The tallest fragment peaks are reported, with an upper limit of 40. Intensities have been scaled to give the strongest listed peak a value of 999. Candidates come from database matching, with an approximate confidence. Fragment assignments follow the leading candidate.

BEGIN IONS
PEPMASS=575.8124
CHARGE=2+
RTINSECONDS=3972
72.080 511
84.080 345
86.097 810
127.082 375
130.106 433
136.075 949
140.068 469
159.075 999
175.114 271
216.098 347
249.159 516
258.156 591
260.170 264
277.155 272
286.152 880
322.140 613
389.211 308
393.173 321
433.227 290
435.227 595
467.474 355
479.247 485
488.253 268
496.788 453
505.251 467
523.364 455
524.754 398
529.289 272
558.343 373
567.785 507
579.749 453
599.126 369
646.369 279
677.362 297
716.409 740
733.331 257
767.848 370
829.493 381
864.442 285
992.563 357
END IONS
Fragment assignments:
mz,ion
84.080,imm K-NH3
86.097,imm L/I
136.075,imm Y
159.075,b(2)
322.140,b(3)
435.227,b(4)
488.253,b(5)-H2O
496.788,y(8)^2
716.409,y(6)
829.493,y(7)
992.563,y(8)
Interpretation: SAYIALQAWK
Confidence: 90%
Mods: none; Intensity explained: 36%; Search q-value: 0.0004; From protein: Cell wall hydroxyproline-rich glycoprotein (L484_020837, W9QGU8); Measured neutral mass: 1149.610 Da

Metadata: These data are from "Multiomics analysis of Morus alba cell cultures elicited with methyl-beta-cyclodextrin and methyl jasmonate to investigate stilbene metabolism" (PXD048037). Organism(s): Morus alba. The enzyme used for digestion was trypsin. For these measurements the instrument was 6550 iFunnel Q-TOF LC/MS and fragmentation was done by CID.